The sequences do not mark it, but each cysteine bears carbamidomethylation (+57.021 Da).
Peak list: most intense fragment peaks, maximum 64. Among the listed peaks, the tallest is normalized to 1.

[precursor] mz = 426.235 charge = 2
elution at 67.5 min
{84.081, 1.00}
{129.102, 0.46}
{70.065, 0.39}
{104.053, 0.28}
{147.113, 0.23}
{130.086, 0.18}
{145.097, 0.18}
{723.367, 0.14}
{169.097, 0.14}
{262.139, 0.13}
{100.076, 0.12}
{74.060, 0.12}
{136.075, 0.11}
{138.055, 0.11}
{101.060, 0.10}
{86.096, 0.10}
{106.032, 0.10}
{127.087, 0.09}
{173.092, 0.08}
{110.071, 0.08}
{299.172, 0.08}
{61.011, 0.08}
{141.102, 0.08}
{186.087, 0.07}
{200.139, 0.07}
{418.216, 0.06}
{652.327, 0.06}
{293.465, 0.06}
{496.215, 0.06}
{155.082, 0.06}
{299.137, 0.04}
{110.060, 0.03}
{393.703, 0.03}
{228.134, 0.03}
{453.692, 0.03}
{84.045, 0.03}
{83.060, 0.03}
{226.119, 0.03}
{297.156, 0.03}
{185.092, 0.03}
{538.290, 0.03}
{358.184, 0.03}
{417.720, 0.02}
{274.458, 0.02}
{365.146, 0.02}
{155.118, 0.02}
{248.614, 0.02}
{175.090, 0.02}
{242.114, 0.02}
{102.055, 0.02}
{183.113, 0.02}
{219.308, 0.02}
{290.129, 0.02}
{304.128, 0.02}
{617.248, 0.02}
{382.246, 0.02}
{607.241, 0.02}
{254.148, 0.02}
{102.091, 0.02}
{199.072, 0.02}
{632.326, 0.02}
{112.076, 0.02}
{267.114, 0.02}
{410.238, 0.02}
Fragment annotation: y1 at 147.11, y2 at 262.14, y4 at 538.29, y5 at 652.33, y6 at 723.37, b2 at 200.14, y1-H2O at 129.10, y1-NH3 at 130.09, b2-NH3 at 183.11, b3-NH3 at 297.16, b4-NH3 at 410.24, parent-NH3^2 at 417.72, internal ANL at 299.17, imm. K-NH3 at 84.08, imm. L/I at 86.10, imm. Y at 136.08
Likeliest peptide: KANLYDK (prob. 98%)
Mods: none
Molecular formula: C38H62N10O12
Calculated monoisotopic mass: 850.4549 Da
Taxon: Helicobacter pylori
Order taken from the database: L4-Y5

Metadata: Recorded for this sample: organism: Helicobacter pylori. Cleavage enzyme: trypsin.